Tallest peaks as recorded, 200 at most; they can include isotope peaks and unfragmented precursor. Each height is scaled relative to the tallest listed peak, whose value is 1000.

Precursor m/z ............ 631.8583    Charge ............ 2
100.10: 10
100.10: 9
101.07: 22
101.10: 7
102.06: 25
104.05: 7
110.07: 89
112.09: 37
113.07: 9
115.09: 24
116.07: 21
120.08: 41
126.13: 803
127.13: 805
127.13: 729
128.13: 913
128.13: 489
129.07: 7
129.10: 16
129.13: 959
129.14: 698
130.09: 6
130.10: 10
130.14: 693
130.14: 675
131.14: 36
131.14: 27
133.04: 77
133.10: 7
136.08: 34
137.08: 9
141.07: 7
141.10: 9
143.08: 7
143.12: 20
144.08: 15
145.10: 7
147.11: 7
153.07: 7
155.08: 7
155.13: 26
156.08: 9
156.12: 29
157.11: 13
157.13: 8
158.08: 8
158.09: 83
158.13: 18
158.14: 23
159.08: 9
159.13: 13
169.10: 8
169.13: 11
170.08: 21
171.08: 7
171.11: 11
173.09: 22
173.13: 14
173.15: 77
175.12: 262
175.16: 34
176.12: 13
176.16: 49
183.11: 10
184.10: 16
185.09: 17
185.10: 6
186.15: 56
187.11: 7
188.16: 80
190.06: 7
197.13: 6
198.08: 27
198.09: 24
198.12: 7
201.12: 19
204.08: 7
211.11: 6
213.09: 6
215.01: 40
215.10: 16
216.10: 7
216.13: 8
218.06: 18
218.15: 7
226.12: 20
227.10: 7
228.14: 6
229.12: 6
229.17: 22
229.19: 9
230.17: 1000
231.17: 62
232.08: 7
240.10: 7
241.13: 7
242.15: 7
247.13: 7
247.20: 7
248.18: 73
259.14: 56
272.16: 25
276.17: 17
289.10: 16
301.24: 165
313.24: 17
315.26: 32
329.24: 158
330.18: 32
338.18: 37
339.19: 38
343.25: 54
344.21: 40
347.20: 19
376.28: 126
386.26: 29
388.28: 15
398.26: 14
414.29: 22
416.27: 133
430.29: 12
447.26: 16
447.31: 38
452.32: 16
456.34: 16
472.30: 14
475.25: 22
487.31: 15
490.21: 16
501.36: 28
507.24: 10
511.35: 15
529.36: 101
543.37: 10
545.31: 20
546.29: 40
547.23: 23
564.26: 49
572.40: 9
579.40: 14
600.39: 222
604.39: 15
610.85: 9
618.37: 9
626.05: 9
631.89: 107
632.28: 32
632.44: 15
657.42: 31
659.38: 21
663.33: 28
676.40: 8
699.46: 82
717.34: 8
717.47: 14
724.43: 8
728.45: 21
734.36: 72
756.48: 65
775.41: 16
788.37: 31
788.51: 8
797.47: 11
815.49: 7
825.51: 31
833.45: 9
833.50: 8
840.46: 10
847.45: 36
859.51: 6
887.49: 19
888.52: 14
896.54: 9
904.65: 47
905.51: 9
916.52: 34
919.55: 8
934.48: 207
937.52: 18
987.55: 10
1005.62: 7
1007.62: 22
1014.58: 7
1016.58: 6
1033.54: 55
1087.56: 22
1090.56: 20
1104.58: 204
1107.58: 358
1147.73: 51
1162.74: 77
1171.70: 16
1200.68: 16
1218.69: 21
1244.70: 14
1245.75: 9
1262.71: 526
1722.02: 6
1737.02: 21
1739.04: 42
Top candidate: [TMT6plex]-VSIAVGC[Carbamidomethyl]ATR
Confidence: 99%
Mods: a TMT 6/10/11-plex tag on the N-terminus and carbamidomethylation on C7; Formula: C50[13C]4H96N15[15N]O16S; Calculated mass: 1261.7015 Da; Precursor error: +0.4 ppm; Matched intensity: 75%; Cleavages seen: 9 of 9; Species: Homo sapiens; Precursor neutral mass: 1261.702 Da; Peptide ends: one end was not made by the enzyme
Fragment ions:
- 230.17: intact tag
- 129.13: reporter
- 128.13: reporter
- 127.13: reporter
- 126.13: reporter
- 127.13: reporter
- 129.14: reporter
- 130.14: reporter
- 130.14: reporter
- 1262.71: p
- 128.13: reporter
- 175.12: y1
- 600.39: b4
- 934.48: y9
- 301.24: a1
- 329.24: b1
- 416.27: b2
- 529.36: b3
- 158.09: y1-NH3
- 699.46: b5
- 133.04: immonium C(cam)
- 734.36: y7
- 756.48: b6
- 231.17: intact tag isotope
- 259.14: y2-NH3
- 564.26: y5
- 112.09: immonium R-NH3
- 131.14: reporter
- 847.45: y8
- 916.52: b7
- 330.18: y3-NH3
- 501.36: a3
- 663.33: y6
- 131.14: reporter
- 272.16: SIA internal
- 547.23: y5-NH3
- 347.20: y3
- 276.17: y2
- 490.21: y4-NH3
- 289.10: GC[Carbamidomethyl]A internal
- 511.35: b3-H2O
- 388.28: a2
- 888.52: a7
- 398.26: b2-H2O
- 176.12: y1 isotope
- 157.11: y1-H2O
- 507.24: y4
- 987.55: b8
- 572.40: a4
- 717.34: y7-NH3
- 228.14: AVG internal

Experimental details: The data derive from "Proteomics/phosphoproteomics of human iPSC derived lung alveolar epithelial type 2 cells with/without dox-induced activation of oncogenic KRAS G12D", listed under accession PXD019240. Species of origin: Homo sapiens. Conditions of this sample: strain: iPSC line with NKX2-1 GFP and SFTPC tdTomato reporters; material: iPSC-derived alveolar epithelial type 2 cells; genotype: doxycycline-inducible KRAS G12D in AAVS1; extract: whole proteome; tmt mix: doxycycline vs vehicle. Protease: trypsin. Instrument: Q Exactive HF-X. These are deconvoluted peaks, so an ion of higher charge, the precursor included, can appear at its 1+ m/z.